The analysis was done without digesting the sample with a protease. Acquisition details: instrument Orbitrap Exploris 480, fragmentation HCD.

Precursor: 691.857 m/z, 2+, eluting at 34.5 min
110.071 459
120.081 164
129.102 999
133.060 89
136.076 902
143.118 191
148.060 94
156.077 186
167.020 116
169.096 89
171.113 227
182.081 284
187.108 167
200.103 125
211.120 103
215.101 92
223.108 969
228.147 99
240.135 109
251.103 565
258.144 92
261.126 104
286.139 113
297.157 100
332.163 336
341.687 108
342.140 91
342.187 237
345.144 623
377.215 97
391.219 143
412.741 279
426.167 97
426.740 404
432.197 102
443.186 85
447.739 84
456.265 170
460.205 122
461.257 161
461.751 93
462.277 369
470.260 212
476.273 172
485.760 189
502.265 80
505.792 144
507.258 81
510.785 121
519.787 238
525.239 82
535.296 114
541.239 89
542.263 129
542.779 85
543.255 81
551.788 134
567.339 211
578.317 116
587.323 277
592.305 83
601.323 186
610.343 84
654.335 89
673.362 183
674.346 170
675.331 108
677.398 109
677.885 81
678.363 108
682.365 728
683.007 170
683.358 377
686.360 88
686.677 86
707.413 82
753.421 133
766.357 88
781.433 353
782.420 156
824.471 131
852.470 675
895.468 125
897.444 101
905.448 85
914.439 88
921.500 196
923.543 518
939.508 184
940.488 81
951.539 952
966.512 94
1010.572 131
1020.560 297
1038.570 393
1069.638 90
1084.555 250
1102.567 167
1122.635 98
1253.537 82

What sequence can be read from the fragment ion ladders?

The precursor ion (m/z 691.857, charge 2+) has a neutral mass of 1381.699 Da.

In the b series, reading runs from the N-terminus and begins at a proton (1.007):
b2 228.147: +227.140 = a mass that would fit A + R, or L/I + N, or Q + V
b3 342.187: +114.040 = N
b5 567.339: +225.152 = a mass that would fit K + P
b6 682.365: +115.026 = D
b7 781.433: +99.068 = V
b8 852.470: +71.037 = A
b9 951.539: +99.069 = V
b10 1038.570: +87.031 = S
Step from the final b ion to the whole peptide (MH+ - H2O): 326.13 = a gap consistent with Y + Y

Sequence with mass gaps: <gap 227.140>N<gap 225.152>DVAVS<gap 326.13>.

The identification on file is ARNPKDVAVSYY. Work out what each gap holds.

227.140: AR, 227.138 by calculation
225.152: PK, 225.148 by calculation
326.13: YY, 326.127 by calculation
Calculated mass 1381.699 Da; observed 1381.699 Da.

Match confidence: 0.99
Peaks accounted for: immonium Y 136.076; y_1 182.081; b_2-NH3 211.120; b_2 228.147; internal AVS-H2O 240.135; internal AVS 258.144; internal DVA 286.139; b_6++ 341.687; b_3 342.187; y_2 345.144; b_7++ 391.219; b_8++ 426.740; b_9++ 476.273; b_10-H2O++ 510.785; b_10++ 519.787; b_5 567.339; b_11++ 601.323; b_6 682.365; b_7 781.433; a_8 824.471; b_8 852.470; a_9 923.543; b_9 951.539; a_10 1010.572; b_10-H2O 1020.560; b_10 1038.570